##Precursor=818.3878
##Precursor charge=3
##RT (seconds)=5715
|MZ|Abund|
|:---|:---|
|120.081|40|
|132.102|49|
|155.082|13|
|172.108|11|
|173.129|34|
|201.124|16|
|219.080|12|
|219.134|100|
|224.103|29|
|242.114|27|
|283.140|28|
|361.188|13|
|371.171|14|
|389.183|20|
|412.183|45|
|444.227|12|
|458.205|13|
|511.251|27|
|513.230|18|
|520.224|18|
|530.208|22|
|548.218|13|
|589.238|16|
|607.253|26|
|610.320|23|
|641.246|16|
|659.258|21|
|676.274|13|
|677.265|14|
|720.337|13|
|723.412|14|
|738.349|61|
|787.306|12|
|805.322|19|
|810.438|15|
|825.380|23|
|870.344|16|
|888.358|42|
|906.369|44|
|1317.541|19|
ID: ETTDTEQTPGQEVVLSPGSFMSI
Probability correct: 0.90
Could also be: nothing close
Mass error: +4.1 ppm
Intensity explained: 79%
Protein's organism: Homo sapiens
Interpreted peaks: y2 at 219.134, y7 at 738.349, y1 at 132.102, internal PGQE at 412.183, b8 at 906.369, b8-H2O at 888.358, imm F at 120.081, internal SPG-H2O at 224.103, internal PGQ at 283.140, internal PGQEV at 511.251, internal SPG at 242.114, internal PGSFMS at 607.253, y8 at 825.380, internal PGQEVV at 610.320, b5-H2O at 530.208, b6-H2O at 659.258, internal PGSF at 389.183, b7 at 805.322, b12 at 1317.541, a5 at 520.224, y2-H2O at 201.124, b6 at 677.265, y7-H2O at 720.337, internal PG at 155.082, b5 at 548.218, internal MS at 219.080, b7-H2O at 787.306

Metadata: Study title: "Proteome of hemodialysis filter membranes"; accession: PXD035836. The sample comes from Homo sapiens. Dialyzers rinsed with saline, adsorbed proteins eluted with chaotropic buffer; SP3 digestion with trypsin/LysC, peptide desalting; nanoLC C18 reversed phase, label-free DDA on Orbitrap Fusion Lumos or Orbitrap Exploris 480 with FAIMS (-40/-60 V), technical duplicates. Sample conditions: material: hemodialysis membrane eluate; clinical group: end stage renal disease; treatment: hemodialysis; extract: chaotropic buffer elution; time: day 5; method: Orbitrap Exploris 480 with FAIMS. Enzyme: trypsin. Fragmentation: HCD.